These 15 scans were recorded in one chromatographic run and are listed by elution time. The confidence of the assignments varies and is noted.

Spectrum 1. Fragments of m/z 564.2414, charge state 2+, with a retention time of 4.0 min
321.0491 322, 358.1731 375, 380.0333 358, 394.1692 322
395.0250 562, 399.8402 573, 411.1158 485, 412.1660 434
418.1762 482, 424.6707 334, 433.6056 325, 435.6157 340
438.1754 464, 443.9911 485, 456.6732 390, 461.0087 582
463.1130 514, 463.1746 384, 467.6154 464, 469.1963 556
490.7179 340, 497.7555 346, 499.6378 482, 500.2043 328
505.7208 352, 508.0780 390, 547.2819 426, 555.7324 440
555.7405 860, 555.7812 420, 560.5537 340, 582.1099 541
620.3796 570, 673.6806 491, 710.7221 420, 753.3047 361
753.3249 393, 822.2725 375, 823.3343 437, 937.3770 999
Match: GGHGEAGGEAGGAT
P(correct): 60%
Peaks accounted for:
b_5+: 438.18
b_10+: 823.33
b_10++: 412.17
b_12+: 937.38
b_12++: 469.20
y_5-H2O+: 358.17
parent-NH3++: 555.73

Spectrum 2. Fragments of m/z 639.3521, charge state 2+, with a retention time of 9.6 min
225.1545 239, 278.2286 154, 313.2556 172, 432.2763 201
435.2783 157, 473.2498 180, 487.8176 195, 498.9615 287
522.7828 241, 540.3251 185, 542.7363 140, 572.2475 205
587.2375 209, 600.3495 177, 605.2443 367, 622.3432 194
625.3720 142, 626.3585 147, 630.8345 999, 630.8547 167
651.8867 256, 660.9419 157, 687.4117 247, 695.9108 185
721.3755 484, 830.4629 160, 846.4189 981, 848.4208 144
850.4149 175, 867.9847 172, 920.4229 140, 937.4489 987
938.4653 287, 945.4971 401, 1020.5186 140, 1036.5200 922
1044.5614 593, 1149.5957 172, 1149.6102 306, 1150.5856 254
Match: KLVSESSDVVSK
P(correct): 99%
Elemental formula: C54H96N14O21 | Backbone bonds with an ion: 8 of 11 | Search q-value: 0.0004 | Protein match: Keratin, type II cytoskeletal 8 (Krt8, P11679) | Order taken from the database: S6-D8, S11-K12
Peaks accounted for:
y_4+: 432.28
y_7+: 721.38
y_8+: 850.41
y_9+: 937.45
y_10+: 1036.52
y_11+: 1149.60
b_8+: 846.42
b_9+: 945.50
b_9++: 473.25
b_10+: 1044.56
b_10++: 522.78
y_9-NH3+: 920.42
b_6-H2O+: 626.36
a_3+: 313.26
parent-NH3++: 630.83

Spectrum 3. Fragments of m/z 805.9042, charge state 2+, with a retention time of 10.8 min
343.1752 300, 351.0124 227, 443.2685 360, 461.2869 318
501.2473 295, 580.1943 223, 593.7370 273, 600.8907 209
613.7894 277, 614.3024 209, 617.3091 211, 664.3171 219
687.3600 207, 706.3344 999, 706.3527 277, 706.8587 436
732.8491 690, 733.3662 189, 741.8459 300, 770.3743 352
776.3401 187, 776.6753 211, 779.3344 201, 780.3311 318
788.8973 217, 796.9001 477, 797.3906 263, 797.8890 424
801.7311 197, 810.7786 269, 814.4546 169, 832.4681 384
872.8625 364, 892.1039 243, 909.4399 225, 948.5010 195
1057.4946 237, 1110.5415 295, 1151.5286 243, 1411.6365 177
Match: AKWDYDKNEWKK
P(correct): 99%
Elemental formula: C75H107N19O21 | Backbone bonds with an ion: 7 of 11 | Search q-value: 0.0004 | Protein match: Cytochrome c oxidase subunit 4 isoform 1, mitochondrial (Cox4i1, P19783) | Order taken from the database: W3-D4, K7-E9, W10-K11
Peaks accounted for:
y_3+: 461.29
y_6+: 832.47
y_8+: 1110.54
y_10+: 1411.64
y_10++: 706.33
y_11++: 770.37
b_4+: 501.25
b_5+: 664.32
b_6+: 779.33
b_11++: 732.85
y_6-H2O+: 814.45
parent-H2O++: 796.90
parent-NH3++: 797.39
parent-NH3++ 13C: 797.89

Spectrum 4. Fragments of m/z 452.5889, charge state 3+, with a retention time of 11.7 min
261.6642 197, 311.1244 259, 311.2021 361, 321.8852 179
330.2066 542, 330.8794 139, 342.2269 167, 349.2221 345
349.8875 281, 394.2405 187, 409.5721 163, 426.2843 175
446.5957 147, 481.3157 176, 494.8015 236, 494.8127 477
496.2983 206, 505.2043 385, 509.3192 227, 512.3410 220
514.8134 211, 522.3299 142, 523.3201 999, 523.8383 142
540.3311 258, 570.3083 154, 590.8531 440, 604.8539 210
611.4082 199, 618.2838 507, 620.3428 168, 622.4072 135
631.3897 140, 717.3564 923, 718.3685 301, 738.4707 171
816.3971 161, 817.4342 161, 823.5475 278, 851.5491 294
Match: GRKPTVVLHGYE
P(correct): 99%
Elemental formula: C61H98N18O17 | Backbone bonds with an ion: 8 of 11 | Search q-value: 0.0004 | Order taken from the database: G1-K3, P4-T5
Peaks accounted for:
y_2+: 311.12
y_4+: 505.20
y_5+: 618.28
y_6+: 717.36
b_3+: 342.23
b_5+: 540.33
b_7+: 738.47
b_8+: 851.55
b_8++: 426.28
b_9++: 494.80
b_10++: 523.32
b_11++: 604.85
b_5-H2O++: 261.66
b_10-NH3++: 514.81

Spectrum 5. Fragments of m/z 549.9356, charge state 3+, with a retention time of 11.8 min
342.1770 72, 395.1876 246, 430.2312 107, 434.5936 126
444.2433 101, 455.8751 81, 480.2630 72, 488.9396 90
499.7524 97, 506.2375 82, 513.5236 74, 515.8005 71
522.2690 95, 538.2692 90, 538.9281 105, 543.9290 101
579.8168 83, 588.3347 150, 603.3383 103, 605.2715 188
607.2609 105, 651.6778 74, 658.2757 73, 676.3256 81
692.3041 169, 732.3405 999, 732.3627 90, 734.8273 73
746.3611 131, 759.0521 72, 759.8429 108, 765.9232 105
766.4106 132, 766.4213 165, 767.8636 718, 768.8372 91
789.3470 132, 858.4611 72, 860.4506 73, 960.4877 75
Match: IASGRPYNPSMSRPD
P(correct): 90%
Elemental formula: C69H110N22O23S | Backbone bonds with an ion: 5 of 14 | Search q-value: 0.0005 | Protein match: Betaine--homocysteine S-methyltransferase 1 (Bhmt, O35490) | Order taken from the database: S3-N8, M11-D15
Peaks accounted for:
y_5+: 605.27
y_6+: 692.30
y_7+: 789.35
y_7++: 395.19
y_13++: 732.34
y_14++: 767.86
b_8++: 430.23
b_10++: 522.27
parent-H2O+++: 543.93

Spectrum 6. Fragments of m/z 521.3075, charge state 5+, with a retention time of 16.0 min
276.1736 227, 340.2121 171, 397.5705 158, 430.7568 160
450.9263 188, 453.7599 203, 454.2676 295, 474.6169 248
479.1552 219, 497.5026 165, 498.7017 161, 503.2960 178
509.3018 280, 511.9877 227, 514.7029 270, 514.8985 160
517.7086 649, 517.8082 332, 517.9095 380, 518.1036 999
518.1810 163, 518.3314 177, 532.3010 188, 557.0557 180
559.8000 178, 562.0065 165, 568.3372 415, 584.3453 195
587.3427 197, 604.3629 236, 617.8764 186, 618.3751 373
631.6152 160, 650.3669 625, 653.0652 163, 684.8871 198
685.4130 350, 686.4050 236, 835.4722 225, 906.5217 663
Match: EKYKPFKGVKYVTKAGKFQVRT
P(correct): 90%
Elemental formula: C123H196N32O30 | Backbone bonds with an ion: 9 of 21 | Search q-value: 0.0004 | Protein match: AP-3 complex subunit mu-1 (Ap3m1, Q9JKC8) | Order taken from the database: E1-K4, P5-V9, K10-Y11, G16-K17, Q19-T22
Peaks accounted for:
y_4+: 503.30
y_5+: 650.37
y_7+: 835.47
y_8+: 906.52
y_8++: 453.76
y_9++: 517.81
y_10++: 568.34
y_11++: 617.88
y_13+++: 509.30
y_18+++: 685.41
b_11++: 684.89
parent-H2O^5: 517.71
parent-H2O^5 13C: 517.91

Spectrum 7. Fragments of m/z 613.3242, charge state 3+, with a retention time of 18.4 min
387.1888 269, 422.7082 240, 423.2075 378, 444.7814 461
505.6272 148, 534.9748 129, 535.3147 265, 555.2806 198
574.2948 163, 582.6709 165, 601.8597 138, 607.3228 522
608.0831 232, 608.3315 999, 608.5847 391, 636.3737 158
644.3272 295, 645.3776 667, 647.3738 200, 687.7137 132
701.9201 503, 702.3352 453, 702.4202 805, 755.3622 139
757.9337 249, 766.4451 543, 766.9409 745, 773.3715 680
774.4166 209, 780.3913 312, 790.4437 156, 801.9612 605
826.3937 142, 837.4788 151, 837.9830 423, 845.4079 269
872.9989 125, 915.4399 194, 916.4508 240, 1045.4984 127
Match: AISDSEVAAAKQRHQQV
P(correct): 90%
Elemental formula: C76H128N26O27 | Backbone bonds with an ion: 4 of 16 | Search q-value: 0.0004 | Protein match: Ankyrin-repeat and fibronectin type III domain-containing 1 (Ankfn1, A0A571BF63) | Order taken from the database: A1-D4, S5-V7, K11-V17
Peaks accounted for:
b_4+: 387.19
b_7+: 702.34
b_8+: 773.37
b_10+: 915.44
b_8-H2O+: 755.36
b_9-H2O+: 826.39
parent-H2O+++: 607.32

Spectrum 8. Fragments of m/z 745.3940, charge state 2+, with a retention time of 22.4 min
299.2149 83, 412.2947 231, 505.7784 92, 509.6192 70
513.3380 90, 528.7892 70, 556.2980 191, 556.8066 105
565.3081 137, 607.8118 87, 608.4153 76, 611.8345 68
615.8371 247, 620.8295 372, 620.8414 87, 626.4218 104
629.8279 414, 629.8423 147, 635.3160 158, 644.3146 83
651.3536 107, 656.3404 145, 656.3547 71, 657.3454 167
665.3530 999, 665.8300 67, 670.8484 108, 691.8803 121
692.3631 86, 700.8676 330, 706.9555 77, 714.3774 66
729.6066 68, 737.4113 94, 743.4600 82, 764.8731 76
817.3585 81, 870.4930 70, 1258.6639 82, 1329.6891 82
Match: KAVLTIDETGTEAAA
P(correct): 99%
Elemental formula: C63H108N16O25 | Backbone bonds with an ion: 8 of 14 | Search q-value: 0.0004 | Order taken from the database: K1-L4, D7-E8, T9-T11
Peaks accounted for:
b_4+: 412.29
b_5+: 513.34
b_6+: 626.42
b_8+: 870.49
b_11++: 565.31
b_12+: 1258.66
b_12++: 629.83
b_13+: 1329.69
b_13++: 665.35
b_14++: 700.87
b_6-H2O+: 608.42
b_10-H2O++: 505.78
b_11-H2O++: 556.30
b_12-H2O++: 620.83
b_13-H2O++: 656.34
b_14-NH3++: 692.36

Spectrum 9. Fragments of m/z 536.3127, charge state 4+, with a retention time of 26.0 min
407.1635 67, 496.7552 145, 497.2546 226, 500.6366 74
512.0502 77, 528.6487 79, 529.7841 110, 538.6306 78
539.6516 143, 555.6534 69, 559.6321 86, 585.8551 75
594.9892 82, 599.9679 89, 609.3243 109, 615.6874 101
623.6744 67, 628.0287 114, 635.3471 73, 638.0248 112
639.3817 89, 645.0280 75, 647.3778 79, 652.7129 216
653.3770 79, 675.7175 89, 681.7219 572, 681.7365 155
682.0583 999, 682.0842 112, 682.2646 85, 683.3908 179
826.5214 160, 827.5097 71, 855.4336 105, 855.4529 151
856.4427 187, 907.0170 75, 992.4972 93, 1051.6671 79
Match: VSLERKLVPKHGDRFFTI
P(correct): 90%
Elemental formula: C99H160N28O25 | Backbone bonds with an ion: 7 of 17 | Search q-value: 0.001 | Protein match: Arylamine N-acetyltransferase 2 (Nat2, P50295) | Order taken from the database: L3-L7, P9-K10, G12-D13, R14-I18
Peaks accounted for:
y_5+: 683.39
y_7+: 855.43
y_8+: 992.50
y_8++: 496.76
y_10++: 609.32
y_16+++: 652.71
y_17+++: 681.72
b_7+: 826.52
y_17+++ 13C: 682.06

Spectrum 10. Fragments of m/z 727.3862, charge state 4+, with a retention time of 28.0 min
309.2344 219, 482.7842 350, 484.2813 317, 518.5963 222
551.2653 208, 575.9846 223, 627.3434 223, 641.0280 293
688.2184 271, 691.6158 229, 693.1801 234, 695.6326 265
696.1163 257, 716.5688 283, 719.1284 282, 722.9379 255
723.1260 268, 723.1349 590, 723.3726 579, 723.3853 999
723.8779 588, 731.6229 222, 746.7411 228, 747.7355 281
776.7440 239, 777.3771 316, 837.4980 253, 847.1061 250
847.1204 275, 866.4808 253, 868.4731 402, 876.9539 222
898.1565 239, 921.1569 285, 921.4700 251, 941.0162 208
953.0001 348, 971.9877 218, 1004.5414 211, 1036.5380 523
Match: [Gln->pyro-Glu]-QQKEATTEQQLRELFEKQKFKSAQ
P(correct): 90%
Elemental formula: C127H204N36O42 | Backbone bonds with an ion: 6 of 23 | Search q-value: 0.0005 | Protein match: Betaine--homocysteine S-methyltransferase 1 (Bhmt, O35490) | Order taken from the database: Q1-K3, E4-T6, T7-E8, Q10-E13, L14-E16, K17-Q24
Peaks accounted for:
y_8++: 482.78
y_15+++: 627.34
y_16++: 1004.54
y_18+++: 746.74
y_21+++: 847.11
b_13++: 777.38
b_13+++: 518.60
b_16++: 971.99
parent-NH3++++: 723.13
parent-NH3++++ 13C: 723.37

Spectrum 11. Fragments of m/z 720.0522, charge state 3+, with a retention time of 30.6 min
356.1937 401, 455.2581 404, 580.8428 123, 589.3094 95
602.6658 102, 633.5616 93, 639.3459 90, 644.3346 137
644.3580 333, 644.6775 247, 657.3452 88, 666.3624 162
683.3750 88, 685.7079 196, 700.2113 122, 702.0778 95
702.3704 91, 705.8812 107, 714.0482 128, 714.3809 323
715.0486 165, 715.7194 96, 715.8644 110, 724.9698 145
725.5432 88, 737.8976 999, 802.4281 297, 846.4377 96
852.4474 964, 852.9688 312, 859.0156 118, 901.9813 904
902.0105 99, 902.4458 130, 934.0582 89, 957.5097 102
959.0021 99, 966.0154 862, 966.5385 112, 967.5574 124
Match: NLQVTQPTVGMNFKTPRGAV
P(correct): 90%
Elemental formula: C94H156N28O28S | Backbone bonds with an ion: 5 of 19 | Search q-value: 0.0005 | Protein match: Small ribosomal subunit protein eS17 (Rps17, P63276) | Order taken from the database: N1-L2, T5-Q6, P7-V9, G10-V20
Peaks accounted for:
y_11++: 589.31
y_14++: 737.90
y_16++: 852.45
y_17++: 901.98
y_18++: 966.02
b_3+: 356.19
b_4+: 455.26
y_18-NH3++: 957.51
b_6-H2O+: 666.36
parent-H2O+++: 714.05
parent-NH3+++: 714.38

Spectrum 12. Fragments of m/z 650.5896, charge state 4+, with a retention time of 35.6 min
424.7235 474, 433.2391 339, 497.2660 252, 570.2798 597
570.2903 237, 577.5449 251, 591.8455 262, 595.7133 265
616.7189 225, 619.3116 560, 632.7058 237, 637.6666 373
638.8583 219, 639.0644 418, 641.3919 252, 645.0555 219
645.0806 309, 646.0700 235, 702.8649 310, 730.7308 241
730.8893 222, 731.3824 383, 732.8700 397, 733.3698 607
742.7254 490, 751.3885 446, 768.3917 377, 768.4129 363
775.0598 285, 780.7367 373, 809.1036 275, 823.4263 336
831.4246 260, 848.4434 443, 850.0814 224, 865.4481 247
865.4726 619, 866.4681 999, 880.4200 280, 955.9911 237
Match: MKNPFAHLAEPLDAAQPGKRFFN
P(correct): 90%
Elemental formula: C119H179N33O31S | Backbone bonds with an ion: 10 of 22 | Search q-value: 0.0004 | Protein match: Cytoplasmic aconitate hydratase (Aco1, P28271) | Order taken from the database: P4-A6, H7-E10, P11-D13, G18-N23
Peaks accounted for:
y_6+: 768.41
y_7+: 865.47
y_7++: 433.24
y_8++: 497.27
y_13++: 730.89
y_17++: 955.99
y_17+++: 637.67
y_20+++: 742.73
y_21+++: 780.74
y_22+++: 823.43
b_10++: 570.29
b_13++: 732.87
b_14++: 768.39
y_6-NH3+: 751.39
y_7-NH3+: 848.44
y_7-NH3++: 424.72
b_13++ 13C: 733.37

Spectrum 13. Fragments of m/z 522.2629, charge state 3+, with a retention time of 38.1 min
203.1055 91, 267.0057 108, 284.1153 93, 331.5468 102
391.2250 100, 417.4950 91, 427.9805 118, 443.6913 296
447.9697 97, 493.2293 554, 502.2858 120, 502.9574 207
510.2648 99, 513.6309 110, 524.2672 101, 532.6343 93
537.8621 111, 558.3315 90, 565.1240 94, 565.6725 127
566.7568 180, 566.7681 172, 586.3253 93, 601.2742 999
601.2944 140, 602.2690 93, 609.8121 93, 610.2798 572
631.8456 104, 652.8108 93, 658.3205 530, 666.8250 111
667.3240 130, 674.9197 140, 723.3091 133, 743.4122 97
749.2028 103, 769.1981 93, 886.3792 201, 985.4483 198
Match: ARHGGEDYVFSLLT
P(correct): 90%
Elemental formula: C70H105N19O22 | Backbone bonds with an ion: 6 of 13 | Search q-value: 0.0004 | Protein match: Cytochrome c1, heme protein, mitochondrial (Cyc1, Q9D0M3) | Order taken from the database: A1-D7, L13-T14
Peaks accounted for:
b_7+: 723.31
b_8+: 886.38
b_8++: 443.69
b_9+: 985.45
b_9++: 493.23
b_10++: 566.76
b_11++: 610.28
b_12++: 666.83
b_4-NH3++: 203.11
b_11-H2O++: 601.27
b_12++ 13C: 667.32

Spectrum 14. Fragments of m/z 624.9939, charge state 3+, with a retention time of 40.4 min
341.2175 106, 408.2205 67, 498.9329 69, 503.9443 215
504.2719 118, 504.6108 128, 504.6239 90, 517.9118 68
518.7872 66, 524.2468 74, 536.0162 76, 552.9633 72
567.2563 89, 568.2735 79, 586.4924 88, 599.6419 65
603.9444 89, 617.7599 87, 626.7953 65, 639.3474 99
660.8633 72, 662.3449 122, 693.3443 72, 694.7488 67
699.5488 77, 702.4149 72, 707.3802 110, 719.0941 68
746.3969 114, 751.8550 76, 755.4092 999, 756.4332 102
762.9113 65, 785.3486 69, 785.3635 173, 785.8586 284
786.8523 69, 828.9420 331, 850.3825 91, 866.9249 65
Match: SEFPQISKFFGYTPPK
P(correct): 90%
Elemental formula: C91H129N19O24 | Backbone bonds with an ion: 4 of 15 | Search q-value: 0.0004 | Protein match: Histidine-rich glycoprotein (Hrg, Q9ESB3) | Order taken from the database: S1-E2, P4-F10, G11-T13, P14-K16
Peaks accounted for:
y_3+: 341.22
y_6+: 662.34
y_13++: 755.41
y_13+++: 503.94
y_14++: 828.94
y_14+++: 552.96
y_13-H2O++: 746.40

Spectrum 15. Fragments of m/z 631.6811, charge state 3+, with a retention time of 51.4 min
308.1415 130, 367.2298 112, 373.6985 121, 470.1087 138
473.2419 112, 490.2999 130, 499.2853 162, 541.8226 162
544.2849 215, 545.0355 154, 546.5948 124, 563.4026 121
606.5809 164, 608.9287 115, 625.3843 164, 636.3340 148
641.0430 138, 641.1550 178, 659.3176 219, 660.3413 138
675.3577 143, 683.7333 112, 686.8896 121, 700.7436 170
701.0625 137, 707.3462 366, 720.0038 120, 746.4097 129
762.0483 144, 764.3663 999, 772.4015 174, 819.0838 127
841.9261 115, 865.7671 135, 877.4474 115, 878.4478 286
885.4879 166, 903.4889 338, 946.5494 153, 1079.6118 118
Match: AGIGTVFGSLIIGYARNPS
P(correct): 90%
Elemental formula: C86H137N23O25 | Backbone bonds with an ion: 7 of 18 | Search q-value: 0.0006 | Order taken from the database: A1-V6, F7-L10, R16-S19
Peaks accounted for:
y_4+: 473.24
y_5+: 544.28
y_6+: 707.35
y_7+: 764.37
y_8+: 877.45
b_6+: 499.29
b_10+: 903.49
b_9-H2O+: 772.40
b_10-H2O+: 885.49

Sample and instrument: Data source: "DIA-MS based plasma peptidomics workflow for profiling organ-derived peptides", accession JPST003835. This one is from Mus musculus. The study builds a DIA-MS peptidomics workflow for mouse plasma, using organ-derived peptides to make empirical spectral libraries. Peptide extracts from plasma and eleven organs were acquired by DDA and DIA, used to build libraries, and then applied to plasma DIA data. Recorded for this sample: material: liver; extract: endogenous peptide extract. Protease treatment was omitted before the peptides were measured. The mass spectrometer used for acquisition was timsTOF HT.